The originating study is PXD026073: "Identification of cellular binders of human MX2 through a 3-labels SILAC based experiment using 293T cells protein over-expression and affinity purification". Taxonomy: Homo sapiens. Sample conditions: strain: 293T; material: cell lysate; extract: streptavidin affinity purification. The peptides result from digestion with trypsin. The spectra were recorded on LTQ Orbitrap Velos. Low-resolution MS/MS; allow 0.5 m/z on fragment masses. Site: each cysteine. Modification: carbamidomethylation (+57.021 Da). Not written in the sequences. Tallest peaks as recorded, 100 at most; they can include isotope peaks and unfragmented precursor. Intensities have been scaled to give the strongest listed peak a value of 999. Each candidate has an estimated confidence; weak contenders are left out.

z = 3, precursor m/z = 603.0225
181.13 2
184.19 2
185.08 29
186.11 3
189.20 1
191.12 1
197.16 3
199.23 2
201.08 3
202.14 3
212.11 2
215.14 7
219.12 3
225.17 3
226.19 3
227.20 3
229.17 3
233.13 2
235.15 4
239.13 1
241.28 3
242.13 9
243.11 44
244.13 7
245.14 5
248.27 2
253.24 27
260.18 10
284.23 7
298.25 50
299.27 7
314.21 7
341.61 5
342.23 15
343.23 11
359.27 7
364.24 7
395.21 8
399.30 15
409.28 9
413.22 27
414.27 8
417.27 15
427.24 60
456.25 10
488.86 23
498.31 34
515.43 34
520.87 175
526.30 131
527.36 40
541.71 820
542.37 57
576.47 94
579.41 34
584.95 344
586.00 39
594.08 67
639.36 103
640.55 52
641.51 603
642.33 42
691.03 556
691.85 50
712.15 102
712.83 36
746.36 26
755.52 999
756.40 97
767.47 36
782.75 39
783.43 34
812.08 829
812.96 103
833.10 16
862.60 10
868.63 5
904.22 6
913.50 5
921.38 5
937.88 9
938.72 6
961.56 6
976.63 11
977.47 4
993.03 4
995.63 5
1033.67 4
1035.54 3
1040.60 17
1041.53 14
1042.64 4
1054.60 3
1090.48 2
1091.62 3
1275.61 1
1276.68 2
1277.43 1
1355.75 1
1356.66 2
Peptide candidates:
- ALIEVLQPLIAEHQAR(+6) (90%)
PTMs: a heavy SILAC label on R16 | Precursor mass error: -0.1 ppm | Explained intensity: 80% | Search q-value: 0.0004 | Protein match: Tryptophan--tRNA ligase, cytoplasmic (WARS1, P23381) | Taxon: Homo sapiens | Measured neutral mass: 1806.046 Da | Order not shown by the fragments: P8-R16
Assigned peaks: 755.52 y13(2+); 812.08 y14(2+); 541.71 y14(3+); 641.51 y11(2+); 691.03 y12(2+); 584.95 y10(2+); 520.87 y9(2+); 526.30 b5; 639.36 b6; 576.47 y10-17(2+); 427.24 b4; 640.55 b6 M+1; 298.25 b3; 527.36 b5 M+1; 767.47 b7; 579.41 y15(3+); 185.08 b2; 746.36 y13-18(2+)